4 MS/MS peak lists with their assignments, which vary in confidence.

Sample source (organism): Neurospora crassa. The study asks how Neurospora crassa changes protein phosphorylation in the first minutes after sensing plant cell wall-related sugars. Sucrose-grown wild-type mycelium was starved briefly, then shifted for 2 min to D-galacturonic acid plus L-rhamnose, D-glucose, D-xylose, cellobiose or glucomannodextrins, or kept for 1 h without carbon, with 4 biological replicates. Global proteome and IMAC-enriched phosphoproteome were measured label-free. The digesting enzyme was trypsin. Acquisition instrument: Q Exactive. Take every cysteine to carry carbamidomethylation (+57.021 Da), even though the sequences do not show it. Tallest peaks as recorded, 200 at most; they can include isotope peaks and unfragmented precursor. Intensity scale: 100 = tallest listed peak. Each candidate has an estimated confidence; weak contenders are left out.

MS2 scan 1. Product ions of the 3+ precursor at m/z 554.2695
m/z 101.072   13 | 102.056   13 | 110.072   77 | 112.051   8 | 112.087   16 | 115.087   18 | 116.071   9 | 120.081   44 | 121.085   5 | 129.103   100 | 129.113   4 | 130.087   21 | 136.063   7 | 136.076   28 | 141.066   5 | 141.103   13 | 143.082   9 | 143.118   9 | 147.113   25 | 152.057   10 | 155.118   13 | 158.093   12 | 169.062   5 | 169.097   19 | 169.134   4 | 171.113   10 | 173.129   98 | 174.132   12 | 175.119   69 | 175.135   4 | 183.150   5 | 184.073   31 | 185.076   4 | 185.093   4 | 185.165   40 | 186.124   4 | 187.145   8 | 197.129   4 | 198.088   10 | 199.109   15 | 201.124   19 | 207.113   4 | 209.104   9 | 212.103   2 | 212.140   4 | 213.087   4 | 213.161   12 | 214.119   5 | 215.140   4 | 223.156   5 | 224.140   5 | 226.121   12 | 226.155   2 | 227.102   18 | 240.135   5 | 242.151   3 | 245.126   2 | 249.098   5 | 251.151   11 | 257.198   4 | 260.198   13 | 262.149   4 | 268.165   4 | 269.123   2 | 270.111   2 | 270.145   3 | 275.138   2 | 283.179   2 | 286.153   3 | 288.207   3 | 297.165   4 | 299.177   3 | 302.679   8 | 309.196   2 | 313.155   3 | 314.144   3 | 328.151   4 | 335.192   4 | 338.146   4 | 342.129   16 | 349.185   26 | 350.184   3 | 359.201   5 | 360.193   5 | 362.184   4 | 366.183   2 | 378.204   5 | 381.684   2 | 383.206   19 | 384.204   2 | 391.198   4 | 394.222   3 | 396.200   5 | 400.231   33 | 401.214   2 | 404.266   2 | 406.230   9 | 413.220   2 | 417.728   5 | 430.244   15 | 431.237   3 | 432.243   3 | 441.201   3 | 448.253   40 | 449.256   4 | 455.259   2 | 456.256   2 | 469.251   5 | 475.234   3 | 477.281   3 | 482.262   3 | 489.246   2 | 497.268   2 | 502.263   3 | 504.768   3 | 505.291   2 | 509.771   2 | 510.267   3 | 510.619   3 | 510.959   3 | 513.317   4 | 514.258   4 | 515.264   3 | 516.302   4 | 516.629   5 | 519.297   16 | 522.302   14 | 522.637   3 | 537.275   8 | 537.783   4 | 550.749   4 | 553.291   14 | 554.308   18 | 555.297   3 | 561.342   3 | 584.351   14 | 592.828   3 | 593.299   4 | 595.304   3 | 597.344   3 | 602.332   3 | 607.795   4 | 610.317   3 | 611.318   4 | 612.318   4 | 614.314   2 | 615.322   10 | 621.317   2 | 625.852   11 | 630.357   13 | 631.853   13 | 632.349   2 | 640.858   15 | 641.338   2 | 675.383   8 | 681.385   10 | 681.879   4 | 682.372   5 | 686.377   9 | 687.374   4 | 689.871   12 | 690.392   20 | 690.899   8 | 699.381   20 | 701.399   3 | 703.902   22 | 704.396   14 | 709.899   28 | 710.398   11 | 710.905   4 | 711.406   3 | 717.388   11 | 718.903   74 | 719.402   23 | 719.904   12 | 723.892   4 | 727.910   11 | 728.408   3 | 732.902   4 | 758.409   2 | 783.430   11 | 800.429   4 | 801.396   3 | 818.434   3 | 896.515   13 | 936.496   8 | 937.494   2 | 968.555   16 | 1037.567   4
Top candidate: KKFDPETSS[Phospho]IVSSR (0.90) / KKFDPETS[Phospho]SIVSSR (0.05)
Source protein: Vacuolar morphogenesis protein AvaB (NCU01539, F5HBK9)
Location: 546-559
Species: Neurospora crassa
Peak annotations for the first candidate: immonium E = 102.056, immonium R-NH3 = 112.087, immonium F = 120.081, immonium F M+1 = 121.085, b2^2 = 129.103, immonium R = 129.113, y1-NH3 = 158.093, y1 = 175.119, y2-NH3 = 245.126, b2 = 257.198, y2 = 262.149, PET internal = 328.151, DPE internal = 342.129, y3 = 349.185, y7-H3PO4^2 = 359.201, KFD internal = 391.198, b3 = 404.266, y4-H2O = 430.244, y4 = 448.253, y4 M+1 = 449.256, b4-NH3 = 502.263, b4 = 519.297, y5 = 561.342, y6-H3PO4 = 630.357, y7-H3PO4 = 717.388, y8-H3PO4 = 818.434

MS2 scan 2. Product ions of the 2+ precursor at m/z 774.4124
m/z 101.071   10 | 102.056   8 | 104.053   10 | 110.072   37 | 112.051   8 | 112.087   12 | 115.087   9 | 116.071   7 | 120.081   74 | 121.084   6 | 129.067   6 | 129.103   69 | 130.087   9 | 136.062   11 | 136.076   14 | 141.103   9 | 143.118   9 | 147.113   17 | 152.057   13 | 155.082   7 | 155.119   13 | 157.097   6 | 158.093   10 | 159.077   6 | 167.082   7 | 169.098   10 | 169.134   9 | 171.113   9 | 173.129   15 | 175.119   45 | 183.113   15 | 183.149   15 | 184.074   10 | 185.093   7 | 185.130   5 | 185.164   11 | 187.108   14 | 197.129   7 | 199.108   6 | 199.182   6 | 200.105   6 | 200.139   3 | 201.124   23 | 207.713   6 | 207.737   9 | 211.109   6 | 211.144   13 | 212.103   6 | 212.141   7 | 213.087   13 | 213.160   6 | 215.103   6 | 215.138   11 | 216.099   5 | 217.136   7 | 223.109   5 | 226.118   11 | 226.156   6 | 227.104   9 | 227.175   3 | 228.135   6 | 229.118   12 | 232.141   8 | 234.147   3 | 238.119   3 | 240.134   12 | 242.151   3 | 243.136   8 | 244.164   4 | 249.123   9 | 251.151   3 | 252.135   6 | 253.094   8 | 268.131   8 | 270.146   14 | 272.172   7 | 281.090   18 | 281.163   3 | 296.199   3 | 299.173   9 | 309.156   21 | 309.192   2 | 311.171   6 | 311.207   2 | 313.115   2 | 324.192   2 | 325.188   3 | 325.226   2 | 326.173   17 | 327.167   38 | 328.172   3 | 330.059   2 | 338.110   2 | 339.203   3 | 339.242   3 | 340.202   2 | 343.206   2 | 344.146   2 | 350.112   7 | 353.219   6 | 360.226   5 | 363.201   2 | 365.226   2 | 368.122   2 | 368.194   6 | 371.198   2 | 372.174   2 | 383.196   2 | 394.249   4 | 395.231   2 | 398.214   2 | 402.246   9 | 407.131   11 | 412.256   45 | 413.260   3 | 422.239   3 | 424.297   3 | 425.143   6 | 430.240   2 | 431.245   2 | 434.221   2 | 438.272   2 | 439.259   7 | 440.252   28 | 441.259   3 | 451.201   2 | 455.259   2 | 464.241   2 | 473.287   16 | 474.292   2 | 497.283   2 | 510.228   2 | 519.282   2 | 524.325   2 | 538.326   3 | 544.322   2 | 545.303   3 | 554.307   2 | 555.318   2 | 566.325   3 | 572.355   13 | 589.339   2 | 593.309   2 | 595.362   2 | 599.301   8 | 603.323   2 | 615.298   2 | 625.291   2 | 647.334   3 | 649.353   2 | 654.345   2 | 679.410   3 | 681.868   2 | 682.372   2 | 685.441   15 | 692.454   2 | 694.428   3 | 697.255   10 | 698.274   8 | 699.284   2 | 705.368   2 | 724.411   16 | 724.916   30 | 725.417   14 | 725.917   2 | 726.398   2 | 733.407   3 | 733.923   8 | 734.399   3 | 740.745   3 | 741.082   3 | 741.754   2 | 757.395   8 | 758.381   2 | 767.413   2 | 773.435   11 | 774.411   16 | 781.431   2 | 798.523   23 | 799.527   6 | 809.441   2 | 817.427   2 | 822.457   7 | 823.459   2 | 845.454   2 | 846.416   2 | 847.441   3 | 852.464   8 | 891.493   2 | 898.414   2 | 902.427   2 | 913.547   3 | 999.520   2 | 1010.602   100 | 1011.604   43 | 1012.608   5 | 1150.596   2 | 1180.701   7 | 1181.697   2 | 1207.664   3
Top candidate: S[Phospho]LSGLPDILVAGIGR (0.55) / SLS[Phospho]GLPDILVAGIGR (0.40)
Source protein: Uncharacterized protein (NCU07398, Q7S1L6)
Location: 379-393
Species: Neurospora crassa
Peak annotations for the first candidate: immonium R-NH3 = 112.087, y1-NH3 = 158.093, y1 = 175.119, b2-H3PO4 = 183.113, VAG internal = 228.135, y2 = 232.141, AGI internal = 242.151, a2 = 253.094, b3-H3PO4 = 270.146, b2 = 281.090, AGIG internal = 299.173, LPD internal = 326.173, b4-H3PO4 = 327.167, b4-H3PO4 M+1 = 328.172, b3-H2O = 350.112, b3 = 368.122, GLPD internal = 383.196, y4 = 402.246, b4-H2O = 407.131, b4 = 425.143, LPDI internal = 439.259, b5-H3PO4 = 440.252, b5-H3PO4 M+1 = 441.259, y5 = 473.287, y5 M+1 = 474.292, y10-NH3^2 = 497.283, PDILV internal = 538.326, y6-NH3 = 555.318, y6 = 572.355, y7 = 685.441, precursor^2 = 774.411, y8 = 798.523, y8 M+1 = 799.527, y9 = 913.547, y10 = 1010.602, y10 M+1 = 1011.604, y10 M+2 = 1012.608, y12 = 1180.701, y12 M+1 = 1181.697

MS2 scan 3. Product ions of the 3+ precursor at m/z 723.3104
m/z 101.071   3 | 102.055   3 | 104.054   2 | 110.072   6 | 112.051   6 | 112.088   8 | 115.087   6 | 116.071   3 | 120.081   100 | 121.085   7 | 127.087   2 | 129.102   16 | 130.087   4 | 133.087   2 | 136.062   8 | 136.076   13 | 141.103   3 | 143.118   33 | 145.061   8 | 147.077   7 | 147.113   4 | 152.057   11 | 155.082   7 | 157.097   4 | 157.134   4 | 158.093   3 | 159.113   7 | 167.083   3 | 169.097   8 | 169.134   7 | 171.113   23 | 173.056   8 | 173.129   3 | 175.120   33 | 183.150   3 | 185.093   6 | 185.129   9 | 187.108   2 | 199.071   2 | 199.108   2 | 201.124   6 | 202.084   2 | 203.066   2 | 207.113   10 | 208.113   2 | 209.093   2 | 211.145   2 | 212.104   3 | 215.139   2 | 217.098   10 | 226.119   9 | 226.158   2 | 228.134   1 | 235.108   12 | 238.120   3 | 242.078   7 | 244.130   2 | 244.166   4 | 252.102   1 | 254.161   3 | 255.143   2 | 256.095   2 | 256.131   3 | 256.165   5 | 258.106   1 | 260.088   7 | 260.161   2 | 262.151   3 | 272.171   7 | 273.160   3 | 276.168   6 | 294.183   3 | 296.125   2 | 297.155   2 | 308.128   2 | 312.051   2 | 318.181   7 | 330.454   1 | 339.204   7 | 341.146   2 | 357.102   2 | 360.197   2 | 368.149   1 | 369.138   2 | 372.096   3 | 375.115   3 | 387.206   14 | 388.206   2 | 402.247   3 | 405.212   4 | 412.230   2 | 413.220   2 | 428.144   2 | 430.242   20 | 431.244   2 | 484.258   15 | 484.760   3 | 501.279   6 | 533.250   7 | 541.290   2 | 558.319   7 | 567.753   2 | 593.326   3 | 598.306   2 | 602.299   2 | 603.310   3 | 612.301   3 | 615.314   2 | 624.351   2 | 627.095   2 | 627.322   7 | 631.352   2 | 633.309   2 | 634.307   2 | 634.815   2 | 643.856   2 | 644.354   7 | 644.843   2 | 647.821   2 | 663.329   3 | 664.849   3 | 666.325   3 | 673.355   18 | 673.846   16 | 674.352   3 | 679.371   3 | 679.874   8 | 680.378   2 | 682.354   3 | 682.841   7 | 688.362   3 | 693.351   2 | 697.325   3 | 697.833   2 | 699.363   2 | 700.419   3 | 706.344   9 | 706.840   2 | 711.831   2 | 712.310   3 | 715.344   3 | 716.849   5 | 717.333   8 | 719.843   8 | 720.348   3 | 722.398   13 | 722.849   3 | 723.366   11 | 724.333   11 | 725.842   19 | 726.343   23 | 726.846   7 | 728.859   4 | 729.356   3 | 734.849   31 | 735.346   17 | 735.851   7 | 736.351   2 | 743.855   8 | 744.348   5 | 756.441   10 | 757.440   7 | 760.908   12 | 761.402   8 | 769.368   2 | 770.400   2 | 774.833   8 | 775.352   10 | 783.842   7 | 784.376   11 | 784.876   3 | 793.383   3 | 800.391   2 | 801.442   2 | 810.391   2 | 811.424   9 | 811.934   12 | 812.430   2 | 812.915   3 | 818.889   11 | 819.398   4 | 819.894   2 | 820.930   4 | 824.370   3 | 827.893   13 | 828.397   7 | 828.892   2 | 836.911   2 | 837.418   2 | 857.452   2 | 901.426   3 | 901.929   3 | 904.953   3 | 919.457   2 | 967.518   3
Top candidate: GLFSVGSGGSSS[Phospho]PSRS[Phospho]QPASR (0.30) / GLFS[Phospho]VGSGGSSSPSRS[Phospho]QPASR (0.20) / GLFSVGS[Phospho]GGSSSPSRS[Phospho]QPASR (0.10) / GLFSVGSGGSSS[Phospho]PS[Phospho]RSQPASR (0.05)
Peak annotations for the first candidate: immonium Q = 101.071, immonium R-NH3 = 112.088, immonium F = 120.081, immonium F M+1 = 121.085, a2 = 143.118, y1-NH3 = 158.093, b2 = 171.113, y1 = 175.120, GSG internal = 202.084, y4-NH3^2 = 207.113, SVG-H2O internal = 226.119, PAS-H2O internal = 238.120, SVG internal = 244.130, PAS internal = 256.131, y2 = 262.151, QPA internal = 297.155, b3 = 318.181, b4-H2O = 387.206, b4-H2O M+1 = 388.206, b4 = 405.212, y4-H2O = 412.230, y4-NH3 = 413.220, y4 = 430.242, y4 M+1 = 431.244, y9-H3PO4^2 = 484.258, y9-H3PO4^2 M+1 = 484.760, y9^2 = 533.250, y10-H3PO4^2 = 567.753, y6-H3PO4 = 627.322, y16-H3PO4^2 = 783.842, y9-H3PO4 = 967.518

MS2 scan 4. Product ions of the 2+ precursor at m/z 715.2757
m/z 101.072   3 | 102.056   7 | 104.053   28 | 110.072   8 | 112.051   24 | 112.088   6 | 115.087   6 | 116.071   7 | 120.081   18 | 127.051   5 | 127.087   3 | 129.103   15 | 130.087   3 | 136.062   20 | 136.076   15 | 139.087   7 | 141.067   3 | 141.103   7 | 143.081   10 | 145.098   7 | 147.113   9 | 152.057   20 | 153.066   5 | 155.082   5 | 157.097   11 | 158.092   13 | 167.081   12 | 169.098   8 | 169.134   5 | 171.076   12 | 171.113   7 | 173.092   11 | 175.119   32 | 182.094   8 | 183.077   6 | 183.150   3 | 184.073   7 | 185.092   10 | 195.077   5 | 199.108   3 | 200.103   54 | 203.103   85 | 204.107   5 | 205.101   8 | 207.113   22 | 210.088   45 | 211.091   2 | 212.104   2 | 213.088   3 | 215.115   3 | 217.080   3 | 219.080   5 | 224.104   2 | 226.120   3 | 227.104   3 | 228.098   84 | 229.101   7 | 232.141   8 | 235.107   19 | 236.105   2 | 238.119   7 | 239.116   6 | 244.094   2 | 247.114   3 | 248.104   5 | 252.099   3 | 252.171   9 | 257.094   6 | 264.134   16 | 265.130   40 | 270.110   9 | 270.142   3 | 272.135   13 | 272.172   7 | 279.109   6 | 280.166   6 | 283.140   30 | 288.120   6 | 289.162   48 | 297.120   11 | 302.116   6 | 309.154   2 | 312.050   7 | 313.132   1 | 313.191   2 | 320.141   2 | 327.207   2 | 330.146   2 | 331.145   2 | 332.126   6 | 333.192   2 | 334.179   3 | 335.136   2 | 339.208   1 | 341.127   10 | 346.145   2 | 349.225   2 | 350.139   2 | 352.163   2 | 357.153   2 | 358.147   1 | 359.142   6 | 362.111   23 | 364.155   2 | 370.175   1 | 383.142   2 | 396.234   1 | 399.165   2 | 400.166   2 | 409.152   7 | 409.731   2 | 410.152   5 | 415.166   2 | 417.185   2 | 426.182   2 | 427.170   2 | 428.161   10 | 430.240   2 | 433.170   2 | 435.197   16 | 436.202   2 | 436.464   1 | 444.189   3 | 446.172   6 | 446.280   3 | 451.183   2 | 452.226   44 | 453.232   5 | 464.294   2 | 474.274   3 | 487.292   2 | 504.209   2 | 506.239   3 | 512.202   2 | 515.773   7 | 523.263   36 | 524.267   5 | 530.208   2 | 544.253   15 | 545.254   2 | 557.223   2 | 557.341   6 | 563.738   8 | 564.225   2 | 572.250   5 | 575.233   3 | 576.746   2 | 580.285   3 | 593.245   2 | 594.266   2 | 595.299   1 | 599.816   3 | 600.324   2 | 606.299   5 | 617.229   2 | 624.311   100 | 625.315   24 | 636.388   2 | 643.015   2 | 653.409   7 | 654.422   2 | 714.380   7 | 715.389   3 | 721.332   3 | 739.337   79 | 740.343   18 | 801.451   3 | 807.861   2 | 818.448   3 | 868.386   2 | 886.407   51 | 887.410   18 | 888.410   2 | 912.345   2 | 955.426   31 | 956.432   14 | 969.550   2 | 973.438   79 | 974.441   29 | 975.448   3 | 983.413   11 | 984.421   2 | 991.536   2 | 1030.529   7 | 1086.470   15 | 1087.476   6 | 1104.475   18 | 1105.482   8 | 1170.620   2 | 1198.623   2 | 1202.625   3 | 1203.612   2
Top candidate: GS[Phospho]TMSFDTAYGGR (0.75) / GST[Phospho]MSFDTAYGGR (0.20)
Source protein: Glucan synthesis regulatory protein (cot-2, P38678)
Location: 63-75
Species: Neurospora crassa
Peak annotations for the first candidate: immonium M = 104.053, immonium R-NH3 = 112.088, immonium F = 120.081, b2-H3PO4 = 127.051, immonium Y = 136.076, TA-CO internal = 145.098, TA-H2O internal = 155.082, y1-NH3 = 158.092, TA internal = 173.092, y1 = 175.119, SF-CO internal = 207.113, y2-NH3 = 215.115, DT internal = 217.080, MS internal = 219.080, b3-H3PO4 = 228.098, b3-H3PO4 M+1 = 229.101, y2 = 232.141, SF internal = 235.107, DTA-H2O internal = 270.110, y3-NH3 = 272.135, DTA internal = 288.120, y3 = 289.162, b4-H3PO4 = 359.142, y7^2 = 370.175, y4-NH3 = 435.197, y4-NH3 M+1 = 436.202, b5-H3PO4 = 446.172, SFDT internal = 451.183, y4 = 452.226, y4 M+1 = 453.232, y5-NH3 = 506.239, y5 = 523.263, y5 M+1 = 524.267, b6-H3PO4 = 593.245, y11-H2O^2 = 594.266, y6-H2O = 606.299, y6 = 624.311, y6 M+1 = 625.315, y7-H2O = 721.332, y7 = 739.337, y7 M+1 = 740.343, y8 = 886.407, y8 M+1 = 887.410, y8 M+2 = 888.410, y9-H2O = 955.426, y9-H2O M+1 = 956.432, y9 = 973.438, y9 M+1 = 974.441, y9 M+2 = 975.448, y10-H2O = 1086.470, y10-H2O M+1 = 1087.476, y10 = 1104.475, y10 M+1 = 1105.482